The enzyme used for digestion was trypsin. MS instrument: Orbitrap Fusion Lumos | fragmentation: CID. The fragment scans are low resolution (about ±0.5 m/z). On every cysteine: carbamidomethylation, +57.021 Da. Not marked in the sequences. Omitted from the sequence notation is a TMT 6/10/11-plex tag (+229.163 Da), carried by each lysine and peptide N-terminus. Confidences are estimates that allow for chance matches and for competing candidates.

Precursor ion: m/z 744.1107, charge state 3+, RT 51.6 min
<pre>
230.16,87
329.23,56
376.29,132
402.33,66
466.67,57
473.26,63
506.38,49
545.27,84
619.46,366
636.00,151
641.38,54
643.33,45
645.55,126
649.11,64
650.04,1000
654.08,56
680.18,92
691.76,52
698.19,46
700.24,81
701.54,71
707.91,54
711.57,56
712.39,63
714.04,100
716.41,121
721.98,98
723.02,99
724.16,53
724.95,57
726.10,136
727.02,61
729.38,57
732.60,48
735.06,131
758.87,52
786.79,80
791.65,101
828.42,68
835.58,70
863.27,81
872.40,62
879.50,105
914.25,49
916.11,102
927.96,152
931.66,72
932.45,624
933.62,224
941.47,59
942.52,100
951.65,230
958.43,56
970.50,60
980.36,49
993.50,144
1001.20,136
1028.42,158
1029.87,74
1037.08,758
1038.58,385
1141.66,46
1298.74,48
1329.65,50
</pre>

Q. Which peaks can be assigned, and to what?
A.
329.23: b1
376.29: y1
466.67: y6²⁺
645.55: y7²⁺
650.04: b8²⁺
758.87: y9²⁺
791.65: b11²⁺
828.42: b6
835.58: y5
872.40: y11²⁺
916.11: y12²⁺
927.96: b13²⁺
932.45: y6
933.62: y6 iso1
941.47: b7
942.52: y13-H2O²⁺
951.65: y13²⁺
1298.74: b8

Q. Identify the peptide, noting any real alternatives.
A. VASNLNLKPGECLK
Confidence: almost certain

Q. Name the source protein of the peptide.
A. Galectin-1 (LGALS1, Q49I35), residues 6 to 19; it is shared, with other genes numbering 4.